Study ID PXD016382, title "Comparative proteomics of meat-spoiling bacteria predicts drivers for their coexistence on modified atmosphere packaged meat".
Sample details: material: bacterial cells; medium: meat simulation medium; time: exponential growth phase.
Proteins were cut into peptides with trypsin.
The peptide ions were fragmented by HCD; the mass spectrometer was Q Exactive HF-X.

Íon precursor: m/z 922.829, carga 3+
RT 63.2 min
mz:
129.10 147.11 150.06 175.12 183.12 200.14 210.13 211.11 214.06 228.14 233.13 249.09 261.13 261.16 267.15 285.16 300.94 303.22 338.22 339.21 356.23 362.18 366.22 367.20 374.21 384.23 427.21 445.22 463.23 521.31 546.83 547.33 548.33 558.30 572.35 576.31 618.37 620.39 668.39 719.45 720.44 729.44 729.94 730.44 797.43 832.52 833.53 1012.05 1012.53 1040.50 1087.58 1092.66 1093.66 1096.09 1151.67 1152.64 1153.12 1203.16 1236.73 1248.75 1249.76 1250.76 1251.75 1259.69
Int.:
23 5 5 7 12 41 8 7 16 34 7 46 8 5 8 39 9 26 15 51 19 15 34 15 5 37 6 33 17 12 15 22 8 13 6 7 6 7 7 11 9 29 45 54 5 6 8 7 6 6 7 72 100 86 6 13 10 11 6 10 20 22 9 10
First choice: TM[Oxidation]ITLPAGIDQETLDQIIEHLDKR, fairly high, 90%
Elemental formula: C119H200N32O41S
Bonds covered: 10 of 23
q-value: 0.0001
Protein: Cyclic di-AMP binding protein CbpA (cbpA, A0AAW9JZP9)
Taxon: Carnobacterium maltaromaticum
Order taken from the database: T1-M2, P6-A7, G8-D15, Q16-I18, H20-D22
Assignments: 175.12 y1; 303.22 y2; 668.39 y5; 797.43 y6; 1151.67 y9; 1012.05 y17(2+); 1096.09 y19(2+); 1152.64 y20(2+); 1203.16 y21(2+); 1259.69 y22(2+); 249.09 b2; 362.18 b3; 463.23 b4; 576.31 b5; 1087.58 y19-NH3(2+); 445.22 b4-H2O; 558.30 b5-H2O; 339.21 int LPAG